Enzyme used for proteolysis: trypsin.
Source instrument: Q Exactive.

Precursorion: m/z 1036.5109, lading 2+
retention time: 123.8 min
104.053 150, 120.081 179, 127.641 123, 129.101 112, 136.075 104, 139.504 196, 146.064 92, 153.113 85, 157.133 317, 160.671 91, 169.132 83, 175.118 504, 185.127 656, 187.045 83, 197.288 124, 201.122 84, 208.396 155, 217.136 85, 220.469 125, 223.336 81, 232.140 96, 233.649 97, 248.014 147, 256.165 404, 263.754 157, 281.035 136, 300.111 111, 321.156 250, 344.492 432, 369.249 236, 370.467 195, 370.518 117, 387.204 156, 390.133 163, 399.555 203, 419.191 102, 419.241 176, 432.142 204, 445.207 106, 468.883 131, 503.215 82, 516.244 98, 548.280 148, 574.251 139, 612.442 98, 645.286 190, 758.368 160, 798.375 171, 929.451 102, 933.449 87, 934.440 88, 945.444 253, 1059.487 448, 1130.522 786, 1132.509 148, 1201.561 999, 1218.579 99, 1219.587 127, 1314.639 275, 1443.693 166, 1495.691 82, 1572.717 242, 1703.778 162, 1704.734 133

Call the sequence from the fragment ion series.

Taking the precursor at m/z 1036.5109 with its charge of 2+, we get a neutral mass of 2071.007 Da.

Series: y; read from: C-terminus; start: water plus a proton (19.018):
y1 175.118: +156.100 = R
y3 419.241: +244.123 = a gap consistent with F + P, or L/I + M
y4 548.280: +129.039 = E
y6 798.375: +250.095 = a gap consistent with C + F, or S + Y
y7 945.444: +147.069 = F
y8 1059.487: +114.043 = N
y9 1130.522: +71.035 = A
y10 1201.561: +71.039 = A
y11 1314.639: +113.078 = L/I
y12 1443.693: +129.054 = E
y13 1572.717: +129.024 = E
Last y -> MH+ (whole peptide): 499.30 = a gap (residues unknown)

Beginning at a proton (1.007), read the b ions from the N-terminus:
b2 185.127: +184.120 = a gap consistent with A + L/I
b3 256.165: +71.038 = A
b4 369.249: +113.084 = L/I
b? 758.368: +389.119 = a gap (residues unknown)

b 369.249 plus y 1572.717 differs from the neutral mass plus two protons by 131.06 = M

What the steps support is [gap 184.120]ALMEELAANF[gap 250.095]E[gap 244.123]R; they leave the rest open. Any L could be I.

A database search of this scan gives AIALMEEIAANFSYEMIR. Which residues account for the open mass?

184.120: AI, 184.121 by calculation
250.095: SY, 250.095 by calculation
244.123: MI, 244.125 by calculation
The peptide's calculated mass is 2071.012 Da.

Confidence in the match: near certain
Peaks accounted for:
y10: 1201.561
y9: 1130.522
b2: 185.127
y1: 175.118
y8: 1059.487
b3: 256.165
a2: 157.133
y11: 1314.639
y7: 945.444
y13: 1572.717
b4: 369.249
imm. F: 120.081
y3: 419.241
y6: 798.375
y12: 1443.693
internal-MEE: 390.133
y14: 1703.778
b7: 758.368
imm. M: 104.053
y4: 548.280
internal-ALME: 445.207
imm. Y: 136.075
internal-LMEE: 503.215